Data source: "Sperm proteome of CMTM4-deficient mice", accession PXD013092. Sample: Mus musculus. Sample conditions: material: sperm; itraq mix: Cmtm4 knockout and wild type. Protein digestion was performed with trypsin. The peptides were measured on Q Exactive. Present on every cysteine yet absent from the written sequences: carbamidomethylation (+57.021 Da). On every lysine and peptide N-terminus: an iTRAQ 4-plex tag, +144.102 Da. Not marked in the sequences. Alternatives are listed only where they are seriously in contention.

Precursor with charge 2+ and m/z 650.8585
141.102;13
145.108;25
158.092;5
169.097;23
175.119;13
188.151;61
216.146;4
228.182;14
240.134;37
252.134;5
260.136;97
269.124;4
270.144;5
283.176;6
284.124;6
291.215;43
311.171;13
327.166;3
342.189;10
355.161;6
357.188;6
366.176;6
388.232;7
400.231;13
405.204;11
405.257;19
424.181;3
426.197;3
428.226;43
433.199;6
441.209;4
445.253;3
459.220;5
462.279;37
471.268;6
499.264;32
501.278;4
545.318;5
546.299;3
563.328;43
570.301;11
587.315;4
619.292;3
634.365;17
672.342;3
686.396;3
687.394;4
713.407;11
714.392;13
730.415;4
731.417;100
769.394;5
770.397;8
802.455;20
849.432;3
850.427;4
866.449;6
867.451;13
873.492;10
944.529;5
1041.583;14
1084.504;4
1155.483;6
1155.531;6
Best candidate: DPAAAPATGNK
Est. probability: 0.99
Molecular formula: C50[13C]6H93N15[15N]2O18
Theoretical neutral mass: 1299.7026 Da
Explained intensity: 74%
Backbone bonds with an ion: 10 of 10
Identified fragments: y1 291.215, y2 405.257, y3 462.279, y4 563.328, y5 634.365, y6 731.417, y7 802.455, y8 873.492, y9 944.529, y10 1041.583, b1 260.136, b2 357.188, b3 428.226, b4 499.264, b5 570.301, y2-NH3 388.232, y3-NH3 445.253, y4-H2O 545.318, y4-NH3 546.299, y6-H2O 713.407, y6-NH3 714.392, a3 400.231, a4 471.268, internal-PA-CO 141.102, internal-PA 169.097, internal-PAA 240.134, internal-PAT-H2O 252.134, internal-PAT 270.144, internal-PAAA 311.171, internal-PATG 327.166, internal-PATGN 441.209, whole tag 145.108